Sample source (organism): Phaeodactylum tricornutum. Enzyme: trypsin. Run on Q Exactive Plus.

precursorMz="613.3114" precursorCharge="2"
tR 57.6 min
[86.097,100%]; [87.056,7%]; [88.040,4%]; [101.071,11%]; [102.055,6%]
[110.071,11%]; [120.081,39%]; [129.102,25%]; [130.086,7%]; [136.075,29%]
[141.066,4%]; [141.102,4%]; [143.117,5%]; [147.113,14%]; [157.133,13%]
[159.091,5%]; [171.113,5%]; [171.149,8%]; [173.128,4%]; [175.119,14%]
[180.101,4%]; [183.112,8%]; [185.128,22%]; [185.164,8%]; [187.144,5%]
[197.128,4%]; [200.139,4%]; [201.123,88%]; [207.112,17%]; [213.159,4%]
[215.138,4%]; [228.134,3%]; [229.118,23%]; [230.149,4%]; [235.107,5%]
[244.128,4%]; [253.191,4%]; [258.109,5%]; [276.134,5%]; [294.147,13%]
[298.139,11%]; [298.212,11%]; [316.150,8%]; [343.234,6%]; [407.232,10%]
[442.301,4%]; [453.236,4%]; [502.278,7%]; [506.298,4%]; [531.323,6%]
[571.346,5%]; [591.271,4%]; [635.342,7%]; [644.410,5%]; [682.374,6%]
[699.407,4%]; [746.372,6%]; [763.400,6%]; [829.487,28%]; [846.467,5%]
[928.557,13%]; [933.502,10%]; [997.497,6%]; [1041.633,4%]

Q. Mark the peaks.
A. 147.113 y1 +K; 294.147 y2 +M(ox); 407.232 y3 +L; 506.298 y4 +V; 635.342 y5 +E; 763.400 y6 +Q; 997.497 y8 +SF; 229.118 b2 +DL; 316.150 b3 +S; 591.271 b5 +FQ; 129.102 y1-H2O; 130.086 y1-NH3; 230.149 y2-CH4SO; 276.134 y2-H2O; 343.234 y3-CH4SO; 442.301 y4-CH4SO; 571.346 y5-CH4SO; 746.372 y6-NH3; 846.467 y7-CH4SO; 933.502 y8-CH4SO; 298.139 b3-H2O; 88.040 a1; 201.123 a2; 185.164 internal-VL-CO; 207.112 internal-SF-CO; 213.159 internal-VL; 235.107 internal-SF; 258.109 internal-QE; 86.097 L/I immonium; 101.071 Q immonium; 102.055 E immonium; 120.081 F immonium

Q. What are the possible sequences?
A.
* DLSFQEVLM(ox)K (prob. 0.99)
Apparently also in the isolation window: ALLVGQIATLAR, charge 2, m/z 613.39; its peaks: 175.119 y1; 185.128 b2; 298.212 b3; 531.323 y5; 644.410 y6; 829.487 y8; 928.557 y9; 1041.633 y10